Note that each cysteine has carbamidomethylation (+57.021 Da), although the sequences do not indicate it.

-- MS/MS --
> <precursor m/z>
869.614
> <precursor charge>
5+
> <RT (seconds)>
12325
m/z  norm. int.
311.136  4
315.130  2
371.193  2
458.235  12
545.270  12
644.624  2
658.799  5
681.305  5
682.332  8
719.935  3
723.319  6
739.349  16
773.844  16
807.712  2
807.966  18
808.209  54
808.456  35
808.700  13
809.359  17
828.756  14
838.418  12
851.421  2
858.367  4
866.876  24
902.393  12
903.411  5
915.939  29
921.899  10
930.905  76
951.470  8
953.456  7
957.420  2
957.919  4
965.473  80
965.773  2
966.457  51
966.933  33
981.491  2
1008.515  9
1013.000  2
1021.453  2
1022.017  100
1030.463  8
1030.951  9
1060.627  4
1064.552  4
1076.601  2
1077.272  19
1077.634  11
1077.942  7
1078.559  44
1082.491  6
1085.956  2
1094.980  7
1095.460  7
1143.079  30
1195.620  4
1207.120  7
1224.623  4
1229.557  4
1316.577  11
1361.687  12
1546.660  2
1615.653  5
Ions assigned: 458.235 -> y4, 545.270 -> y5, 682.332 -> y6, 739.349 -> y7, 838.418 -> y8, 953.456 -> y9, 1082.491 -> y10, 1229.557 -> y11, 1316.577 -> y12, 658.799 -> y12++, 723.319 -> y13++, 1546.660 -> y14, 773.844 -> y14++, 809.359 -> y15++, 866.876 -> y16++, 902.393 -> y17++, 930.905 -> y18++, 644.624 -> y19+++, 1030.463 -> y20++, 1094.980 -> y21++, 1224.623 -> b10, 1361.687 -> b11, 851.421 -> b15++, 915.939 -> b16++, 965.473 -> b17++, 1022.017 -> b18++, 1078.559 -> b19++, 1143.079 -> b20++, 1207.120 -> b21++, 828.756 -> b22+++, 858.367 -> y16-NH3++, 921.899 -> y18-H2O++, 957.420 -> y19-H2O++, 957.919 -> y19-NH3++, 1021.453 -> y20-H2O++, 1085.956 -> y21-H2O++, 1013.000 -> b18-H2O++, 315.130 -> internal-AGAD, 371.193 -> internal-LEQ
Putative IDs:
#1 VYDITRFLSEHPGGEEVLLEQAGADATESFEDVGHSPDAR	99%
Calculated mass: 4343.0255 Da
Intensity explained: 66%
Protein match: Cytochrome b5 type B (Cyb5b, Q9CQX2)
Location: 45-84
Neutral mass: 4343.034 Da

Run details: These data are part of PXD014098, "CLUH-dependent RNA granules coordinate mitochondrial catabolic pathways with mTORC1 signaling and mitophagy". The sample was taken from Mus musculus. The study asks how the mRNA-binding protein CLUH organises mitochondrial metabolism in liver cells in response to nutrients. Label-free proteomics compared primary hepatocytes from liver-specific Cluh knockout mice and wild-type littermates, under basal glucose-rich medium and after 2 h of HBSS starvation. Experimental condition: material: primary hepatocytes; genotype: liver-specific Cluh knockout. Digest: trypsin. The fragmentation method was HCD, and the measurements were made on Q Exactive.